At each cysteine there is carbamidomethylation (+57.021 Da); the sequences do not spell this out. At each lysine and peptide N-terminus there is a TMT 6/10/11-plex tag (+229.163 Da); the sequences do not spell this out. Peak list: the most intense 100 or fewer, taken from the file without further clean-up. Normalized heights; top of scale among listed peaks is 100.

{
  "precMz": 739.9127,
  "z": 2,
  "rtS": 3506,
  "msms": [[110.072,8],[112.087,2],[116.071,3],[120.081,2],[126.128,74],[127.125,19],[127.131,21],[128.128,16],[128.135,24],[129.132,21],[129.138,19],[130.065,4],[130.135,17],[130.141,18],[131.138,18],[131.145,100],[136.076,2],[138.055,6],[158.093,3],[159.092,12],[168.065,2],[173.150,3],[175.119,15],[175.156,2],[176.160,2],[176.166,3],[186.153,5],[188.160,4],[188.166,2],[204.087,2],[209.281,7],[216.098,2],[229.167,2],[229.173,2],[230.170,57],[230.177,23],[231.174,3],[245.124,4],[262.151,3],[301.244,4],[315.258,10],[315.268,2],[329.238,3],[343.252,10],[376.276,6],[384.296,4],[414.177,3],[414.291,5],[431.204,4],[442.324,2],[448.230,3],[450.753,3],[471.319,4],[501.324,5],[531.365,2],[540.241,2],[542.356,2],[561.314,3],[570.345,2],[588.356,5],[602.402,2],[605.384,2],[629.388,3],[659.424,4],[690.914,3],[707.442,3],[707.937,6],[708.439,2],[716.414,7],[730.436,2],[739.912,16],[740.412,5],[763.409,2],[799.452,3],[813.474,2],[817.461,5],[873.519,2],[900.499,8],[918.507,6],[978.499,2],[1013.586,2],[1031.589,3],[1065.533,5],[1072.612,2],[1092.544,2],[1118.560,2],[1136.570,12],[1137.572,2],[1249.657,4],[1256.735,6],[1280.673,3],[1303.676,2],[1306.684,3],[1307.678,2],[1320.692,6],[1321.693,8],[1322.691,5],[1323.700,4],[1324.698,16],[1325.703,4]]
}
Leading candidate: IASSQTTIWSR - secure
Mass error: +1.1 ppm | Bonds covered: 10 of 10 | Source protein: Protein FAM83D (FAM83D, Q9H4H8) | Residues: 428-438 | Precursor neutral mass: 1477.811 Da | Order not shown by the fragments: none
Assigned peaks: {"131.145": "reporter", "126.128": "reporter", "230.170": "cleaved tag", "128.135": "reporter", "127.131": "reporter", "129.132": "reporter", "127.125": "reporter", "129.138": "reporter", "131.138": "reporter", "130.141": "reporter", "130.135": "reporter", "739.912": "precursor++", "128.128": "reporter", "175.119": "y1+", "159.092": "imm W", "1136.570": "y10+", "315.258": "a1+", "343.252": "b1+", "900.499": "b7-H2O+", "716.414": "b5+", "918.507": "b7+", "588.356": "b4+", "1065.533": "y9+", "414.291": "b2+", "817.461": "b6+", "740.412": "precursor++ M+1", "501.324": "b3+", "431.204": "y3-NH3+", "245.124": "y2-NH3+", "158.093": "y1-NH3+", "231.174": "cleaved tag M+1", "799.452": "b6-H2O+", "448.230": "y3+", "1031.589": "b8+", "262.151": "y2+", "561.314": "y4+", "1137.572": "y10+ M+1", "763.409": "y6+", "1013.586": "b8-H2O+", "570.345": "b4-H2O+", "978.499": "y8+", "1118.560": "y10-H2O+", "112.087": "imm R-NH3"}

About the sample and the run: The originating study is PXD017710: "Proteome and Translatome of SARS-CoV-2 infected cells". Sample species: Homo sapiens. Experimental condition: run type: fraction series; material: cells; fraction: 7. The sample was digested using trypsin. Spectra were acquired by HCD fragmentation; the instrument was Q Exactive HF.